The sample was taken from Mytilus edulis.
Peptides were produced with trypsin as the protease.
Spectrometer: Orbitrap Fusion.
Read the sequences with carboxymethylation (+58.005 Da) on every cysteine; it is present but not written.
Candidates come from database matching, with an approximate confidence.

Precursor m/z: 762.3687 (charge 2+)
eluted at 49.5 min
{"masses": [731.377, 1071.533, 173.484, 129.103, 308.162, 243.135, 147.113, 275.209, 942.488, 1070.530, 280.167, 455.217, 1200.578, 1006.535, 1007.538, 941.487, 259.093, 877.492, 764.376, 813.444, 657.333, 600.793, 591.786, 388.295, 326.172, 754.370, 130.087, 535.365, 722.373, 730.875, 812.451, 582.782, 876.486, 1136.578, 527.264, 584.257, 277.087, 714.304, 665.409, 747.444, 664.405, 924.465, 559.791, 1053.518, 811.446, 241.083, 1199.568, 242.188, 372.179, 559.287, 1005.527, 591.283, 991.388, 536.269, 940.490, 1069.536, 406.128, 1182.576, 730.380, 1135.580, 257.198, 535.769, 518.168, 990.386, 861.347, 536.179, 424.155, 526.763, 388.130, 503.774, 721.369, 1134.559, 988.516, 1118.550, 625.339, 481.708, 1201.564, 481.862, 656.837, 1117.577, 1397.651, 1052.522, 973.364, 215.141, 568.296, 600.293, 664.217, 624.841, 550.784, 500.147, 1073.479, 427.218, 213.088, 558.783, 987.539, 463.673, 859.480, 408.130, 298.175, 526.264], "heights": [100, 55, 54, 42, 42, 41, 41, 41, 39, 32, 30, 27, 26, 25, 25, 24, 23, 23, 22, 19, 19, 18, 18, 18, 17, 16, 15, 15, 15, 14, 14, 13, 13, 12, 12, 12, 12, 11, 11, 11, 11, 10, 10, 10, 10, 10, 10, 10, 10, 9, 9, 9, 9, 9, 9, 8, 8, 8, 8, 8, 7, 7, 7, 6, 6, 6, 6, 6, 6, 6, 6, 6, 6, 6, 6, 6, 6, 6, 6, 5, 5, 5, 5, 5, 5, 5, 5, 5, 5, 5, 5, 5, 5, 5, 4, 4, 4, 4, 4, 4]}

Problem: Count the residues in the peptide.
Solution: 12 residues.

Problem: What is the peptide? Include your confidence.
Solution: (pyro)-QTLEEEM(ox)EFLKK (0.99)

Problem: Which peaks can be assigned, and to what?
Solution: {"y1": 147.113, "y2": 275.209, "y3": 388.295, "y4": 535.365, "y5": 664.405, "y6": 811.446, "y7": 940.490, "y8": 1069.536, "b2": 213.088, "b3": 326.172, "b4": 455.217, "b5": 584.257, "y1-H2O": 129.103, "y1-NH3": 130.087, "y2-H2O": 257.198, "y6-CH4SO": 747.444, "y7-CH4SO": 876.486, "y8-CH4SO": 1005.527, "y8-NH3": 1052.522, "y8-H2O^2": 526.264, "y8-NH3^2": 526.763, "y9-NH3^2": 591.283, "b3-H2O": 308.162, "a3": 298.175, "a4": 427.218, "int(LEE)": 372.179, "int(EEM(ox))": 406.128, "int(M(ox)EF)": 424.155}